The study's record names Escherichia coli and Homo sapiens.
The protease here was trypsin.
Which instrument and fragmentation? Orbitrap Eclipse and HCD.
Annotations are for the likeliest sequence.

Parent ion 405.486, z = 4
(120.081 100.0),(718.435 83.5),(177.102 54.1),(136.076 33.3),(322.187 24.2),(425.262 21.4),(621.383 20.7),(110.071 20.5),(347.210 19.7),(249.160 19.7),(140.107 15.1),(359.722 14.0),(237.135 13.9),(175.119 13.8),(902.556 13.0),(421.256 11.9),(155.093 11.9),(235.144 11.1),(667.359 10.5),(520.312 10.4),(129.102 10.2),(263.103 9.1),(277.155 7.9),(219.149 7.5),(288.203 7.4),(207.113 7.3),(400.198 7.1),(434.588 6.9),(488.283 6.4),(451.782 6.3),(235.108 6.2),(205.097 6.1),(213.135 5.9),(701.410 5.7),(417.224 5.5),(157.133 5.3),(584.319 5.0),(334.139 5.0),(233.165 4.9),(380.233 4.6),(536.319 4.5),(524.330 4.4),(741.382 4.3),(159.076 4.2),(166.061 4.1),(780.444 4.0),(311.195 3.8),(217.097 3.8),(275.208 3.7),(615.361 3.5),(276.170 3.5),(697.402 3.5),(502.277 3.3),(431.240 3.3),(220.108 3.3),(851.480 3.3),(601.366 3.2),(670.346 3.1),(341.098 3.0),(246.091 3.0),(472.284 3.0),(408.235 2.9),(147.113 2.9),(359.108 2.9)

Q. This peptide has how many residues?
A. 13 residues in total.

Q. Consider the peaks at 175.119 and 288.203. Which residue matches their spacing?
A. The peaks are 113.084 apart, matching leucine or isoleucine (L/I) with residue mass 113.084.

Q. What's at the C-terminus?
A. Arginine, symbol R.

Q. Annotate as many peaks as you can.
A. {"Imm-H": 110.071, "Imm-F": 120.081, "Imm-Y": 136.076, "y1": 175.119, "a2": 177.102, "b2": 205.097, "y3²⁺": 213.135, "internal-VH": 237.135, "internal-IY-CO": 249.160, "internal-IY": 277.155, "y2": 288.203, "y5²⁺": 311.195, "internal-HK[Propionyl]": 322.187, "y8³⁺": 347.210, "y6²⁺": 359.722, "y9³⁺": 380.233, "internal-YVH": 400.198, "y3-NH3": 408.235, "internal-VHK[Propionyl]": 421.256, "y3": 425.262, "internal-PPVH": 431.240, "y10³⁺": 434.588, "y7²⁺": 451.782, "y11³⁺": 472.284, "y8²⁺": 520.312, "y4": 524.330, "internal-YVHK[Propionyl]": 584.319, "y5": 621.383, "y6-NH3": 701.410, "y6": 718.435, "y7": 902.556}

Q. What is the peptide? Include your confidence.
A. GFIYVHK[Propionyl]PPVHIR, probability 0.90

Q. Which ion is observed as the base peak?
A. Ion Imm-F is the peak at m/z 120.081: the immonium ion of phenylalanine.